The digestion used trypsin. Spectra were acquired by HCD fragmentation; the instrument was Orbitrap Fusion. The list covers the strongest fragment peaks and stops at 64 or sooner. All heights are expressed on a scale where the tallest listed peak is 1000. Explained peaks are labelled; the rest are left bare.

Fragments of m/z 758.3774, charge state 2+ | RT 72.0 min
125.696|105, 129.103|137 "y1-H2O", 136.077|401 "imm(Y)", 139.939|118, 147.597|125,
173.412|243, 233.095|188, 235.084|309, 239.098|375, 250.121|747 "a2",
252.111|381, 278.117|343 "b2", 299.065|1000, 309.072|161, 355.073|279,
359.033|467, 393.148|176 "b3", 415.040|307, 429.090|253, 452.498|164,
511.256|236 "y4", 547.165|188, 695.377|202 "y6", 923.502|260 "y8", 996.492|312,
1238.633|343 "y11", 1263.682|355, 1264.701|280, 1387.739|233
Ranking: {"NYDSLDIALSNYK": "strong"}
Molecular formula: C67H102N16O24
Calculated mass: 1514.7253 Da
Intensity explained: 33%
Cleavages seen: 5 of 12
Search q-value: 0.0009
Neutral mass: 1514.740 Da